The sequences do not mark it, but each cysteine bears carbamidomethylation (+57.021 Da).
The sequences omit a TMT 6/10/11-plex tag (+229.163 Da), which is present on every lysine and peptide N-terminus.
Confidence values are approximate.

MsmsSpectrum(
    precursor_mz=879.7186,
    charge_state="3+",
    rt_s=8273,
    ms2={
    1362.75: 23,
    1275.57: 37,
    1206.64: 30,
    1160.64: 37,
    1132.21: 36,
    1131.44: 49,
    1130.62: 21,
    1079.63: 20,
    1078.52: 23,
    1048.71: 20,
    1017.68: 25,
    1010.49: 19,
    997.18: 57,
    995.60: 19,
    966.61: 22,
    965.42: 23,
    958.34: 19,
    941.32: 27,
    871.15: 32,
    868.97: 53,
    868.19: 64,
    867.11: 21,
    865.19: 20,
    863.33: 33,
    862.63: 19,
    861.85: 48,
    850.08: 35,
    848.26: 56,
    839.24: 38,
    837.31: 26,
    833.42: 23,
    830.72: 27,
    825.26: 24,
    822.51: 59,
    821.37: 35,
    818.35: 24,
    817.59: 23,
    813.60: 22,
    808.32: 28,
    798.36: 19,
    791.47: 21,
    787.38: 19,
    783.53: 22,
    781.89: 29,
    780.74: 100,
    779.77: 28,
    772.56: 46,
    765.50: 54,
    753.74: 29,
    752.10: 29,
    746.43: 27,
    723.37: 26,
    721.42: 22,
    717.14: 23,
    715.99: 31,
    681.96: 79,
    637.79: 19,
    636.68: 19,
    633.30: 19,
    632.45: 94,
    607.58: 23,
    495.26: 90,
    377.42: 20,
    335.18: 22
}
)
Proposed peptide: TDGWEFLQGVDYGGCDICCR
Probability: 0.99
Modified residues: only the fixed ones
Precursor mass error: +1.6 ppm
Explained intensity: 28%
Cleavages seen: 10 of 19
Labelled peaks: 780.74 y13++, 495.26 y3, 681.96 b10++, 1160.64 y9, 1275.57 y10, 821.37 b12++, 1206.64 b8, 723.37 y5, 837.31 y14++, 818.35 b5, 1362.75 b10, 1078.52 b7, 965.42 b6, 335.18 y2, 958.34 b15++

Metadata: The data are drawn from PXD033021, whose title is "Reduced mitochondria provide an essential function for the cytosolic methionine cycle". The sample was taken from Paratrimastix pyriformis. The sample: material: cells; tmt channels: differential centrifugation subcellular fractions (LOPIT). Protease for the digest: trypsin. Acquisition: CID on Orbitrap Fusion. Fragment masses are of low resolution, good to about 0.5 m/z.